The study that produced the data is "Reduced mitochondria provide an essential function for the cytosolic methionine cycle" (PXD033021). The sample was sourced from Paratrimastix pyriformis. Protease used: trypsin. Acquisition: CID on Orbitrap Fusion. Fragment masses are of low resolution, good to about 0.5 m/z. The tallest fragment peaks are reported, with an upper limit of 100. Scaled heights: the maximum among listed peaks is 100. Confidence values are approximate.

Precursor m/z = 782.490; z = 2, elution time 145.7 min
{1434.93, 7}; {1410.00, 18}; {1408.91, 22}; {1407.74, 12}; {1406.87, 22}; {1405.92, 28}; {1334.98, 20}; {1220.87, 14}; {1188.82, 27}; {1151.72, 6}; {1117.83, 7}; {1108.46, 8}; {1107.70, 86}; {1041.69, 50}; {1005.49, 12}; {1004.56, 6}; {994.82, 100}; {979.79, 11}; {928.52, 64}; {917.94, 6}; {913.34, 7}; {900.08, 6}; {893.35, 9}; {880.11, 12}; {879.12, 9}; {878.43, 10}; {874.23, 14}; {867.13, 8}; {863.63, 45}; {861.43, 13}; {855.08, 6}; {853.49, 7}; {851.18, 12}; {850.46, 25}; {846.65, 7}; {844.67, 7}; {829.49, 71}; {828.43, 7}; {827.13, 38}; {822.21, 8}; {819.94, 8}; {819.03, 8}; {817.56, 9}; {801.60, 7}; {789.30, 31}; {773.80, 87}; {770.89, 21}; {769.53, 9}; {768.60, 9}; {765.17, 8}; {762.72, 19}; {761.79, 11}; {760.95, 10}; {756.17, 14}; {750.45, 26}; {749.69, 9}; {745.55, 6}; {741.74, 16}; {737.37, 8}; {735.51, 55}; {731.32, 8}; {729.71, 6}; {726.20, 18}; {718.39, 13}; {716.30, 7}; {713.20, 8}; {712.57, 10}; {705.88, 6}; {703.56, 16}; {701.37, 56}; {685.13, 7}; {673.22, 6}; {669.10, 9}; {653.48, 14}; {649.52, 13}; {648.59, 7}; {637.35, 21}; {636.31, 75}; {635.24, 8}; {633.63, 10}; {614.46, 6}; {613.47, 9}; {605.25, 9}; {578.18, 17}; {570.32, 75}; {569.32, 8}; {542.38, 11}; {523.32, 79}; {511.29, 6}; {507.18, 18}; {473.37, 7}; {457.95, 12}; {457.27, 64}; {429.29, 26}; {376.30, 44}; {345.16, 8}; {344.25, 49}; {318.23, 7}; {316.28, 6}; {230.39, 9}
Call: [+229.1629]-NIIMQVIFK[+229.1629]
Estimated probability: 0.99
Modifications: a TMT 6/10/11-plex tag on the N-terminus and a TMT 6/10/11-plex tag on K9; Formula: C68[13C]8H128N14[15N]2O16S; Explained intensity: 50%; Cleavages seen: 8 of 8; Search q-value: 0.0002; Protein match: DOCK family protein (PAPYR_8545, A0ABQ8UEL1); Species: Paratrimastix pyriformis; Precursor neutral mass: 1562.965 Da
Marked peaks: 316.28 a1, 344.25 b1, 376.30 y1, 429.29 a2, 457.27 b2, 523.32 y2, 542.38 a3, 570.32 b3, 636.31 y3, 637.35 y3 iso1, 701.37 b4, 735.51 y4, 773.80 p-H2O++, 829.49 b5, 846.65 y5-NH3, 863.63 y5, 928.52 b6, 1041.69 b7, 1107.70 y7, 1188.82 b8, 1220.87 y8